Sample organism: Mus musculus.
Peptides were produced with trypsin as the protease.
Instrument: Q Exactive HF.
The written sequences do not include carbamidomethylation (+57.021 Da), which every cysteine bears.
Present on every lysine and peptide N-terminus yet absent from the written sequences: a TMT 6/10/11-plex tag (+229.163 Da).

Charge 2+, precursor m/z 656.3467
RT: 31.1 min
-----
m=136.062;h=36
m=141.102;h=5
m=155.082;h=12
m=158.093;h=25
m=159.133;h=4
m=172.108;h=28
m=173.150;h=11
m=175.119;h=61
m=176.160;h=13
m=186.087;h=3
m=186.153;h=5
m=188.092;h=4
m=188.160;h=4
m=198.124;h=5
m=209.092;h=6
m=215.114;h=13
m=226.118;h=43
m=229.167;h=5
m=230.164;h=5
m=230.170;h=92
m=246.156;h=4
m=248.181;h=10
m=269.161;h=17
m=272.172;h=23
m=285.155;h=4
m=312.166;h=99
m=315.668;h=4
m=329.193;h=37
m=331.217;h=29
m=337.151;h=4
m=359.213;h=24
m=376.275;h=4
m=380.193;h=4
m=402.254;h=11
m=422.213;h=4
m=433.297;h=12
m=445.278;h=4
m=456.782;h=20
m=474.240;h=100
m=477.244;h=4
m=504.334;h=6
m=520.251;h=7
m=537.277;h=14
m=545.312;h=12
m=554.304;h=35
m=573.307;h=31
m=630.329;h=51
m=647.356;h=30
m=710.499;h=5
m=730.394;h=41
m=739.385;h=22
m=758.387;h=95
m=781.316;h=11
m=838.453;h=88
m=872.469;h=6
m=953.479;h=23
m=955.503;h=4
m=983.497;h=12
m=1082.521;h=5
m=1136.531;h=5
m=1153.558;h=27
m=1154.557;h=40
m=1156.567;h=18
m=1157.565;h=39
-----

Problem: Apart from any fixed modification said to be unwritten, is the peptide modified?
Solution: Modifications to report: none.

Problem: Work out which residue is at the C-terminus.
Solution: R = arginine.

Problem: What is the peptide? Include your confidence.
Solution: EDVGQPQPGR
Conf.: 99%

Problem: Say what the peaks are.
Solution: 155.082 is PG internal; 158.093 is y1-NH3; 175.119 is y1; 186.087 is GQ internal; 198.124 is QP-CO internal; 215.114 is y2-NH3; 226.118 is QP internal; 230.170 is tag ion; 285.155 is VGQ internal; 312.166 is y3-NH3; 329.193 is y3; 331.217 is a1; 359.213 is b1; 380.193 is PQPG internal; 474.240 is b2; 477.244 is y9 2+; 537.277 is y5-NH3; 545.312 is a3; 554.304 is y5; 573.307 is b3; 630.329 is b4; 730.394 is a5; 739.385 is y7; 758.387 is b5; 838.453 is y8; 953.479 is y9; 955.503 is a7; 983.497 is b7

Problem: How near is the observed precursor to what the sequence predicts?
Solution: Error in ppm: +0.5 (calculated m/z 656.3464).

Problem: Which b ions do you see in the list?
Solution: b1, b2, b3, b4, b5 and b7.

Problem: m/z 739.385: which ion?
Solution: The peak at m/z 739.385 is assigned to y7, which represents the last 7 residues (GQPQPGR), charge 1+.